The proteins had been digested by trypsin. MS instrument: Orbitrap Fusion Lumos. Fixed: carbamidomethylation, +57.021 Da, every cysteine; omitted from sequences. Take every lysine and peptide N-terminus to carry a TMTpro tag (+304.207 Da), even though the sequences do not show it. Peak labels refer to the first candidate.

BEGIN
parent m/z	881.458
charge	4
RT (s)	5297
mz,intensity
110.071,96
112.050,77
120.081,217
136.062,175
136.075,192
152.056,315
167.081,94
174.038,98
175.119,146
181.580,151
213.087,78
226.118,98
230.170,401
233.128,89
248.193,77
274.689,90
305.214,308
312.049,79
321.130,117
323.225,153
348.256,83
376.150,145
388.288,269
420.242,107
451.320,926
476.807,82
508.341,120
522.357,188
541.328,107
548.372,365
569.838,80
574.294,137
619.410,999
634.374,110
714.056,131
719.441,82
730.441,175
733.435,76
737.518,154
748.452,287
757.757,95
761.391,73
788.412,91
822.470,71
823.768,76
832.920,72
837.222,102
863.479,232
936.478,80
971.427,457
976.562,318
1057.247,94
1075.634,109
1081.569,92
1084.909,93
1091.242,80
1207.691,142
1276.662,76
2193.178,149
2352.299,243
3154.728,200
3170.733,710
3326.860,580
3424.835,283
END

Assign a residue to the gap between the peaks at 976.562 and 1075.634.
The interval measures 99.072 and matches valine (V), residue mass 99.068.

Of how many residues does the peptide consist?
21 residues long.

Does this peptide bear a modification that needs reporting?
Affirmative: phosphorylation on S7 and phosphorylation on S8.

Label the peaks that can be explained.
451.320 -> y(1), 522.357 -> y(2), 619.410 -> y(3), 748.452 -> y(4), 863.479 -> y(5), 976.562 -> y(6), 1075.634 -> y(7), 737.518 -> b(1), 476.807 -> b(4)²⁺, 541.328 -> b(5)²⁺, 569.838 -> b(6)²⁺, 730.441 -> y(4)-H2O, 1207.691 -> b(7)-H3PO4, 305.214 -> whole tag

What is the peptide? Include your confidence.
1. KGSAEGS[Phospho]S[Phospho]DEEGKLVIDEPAK, 0.99

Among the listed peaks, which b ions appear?
b1, b4, b5 and b6.

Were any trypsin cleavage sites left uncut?
2 altogether: after K1 and K13.

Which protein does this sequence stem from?
Hepatoma-derived growth factor (Hdgf, P51859), residues 126 to 146.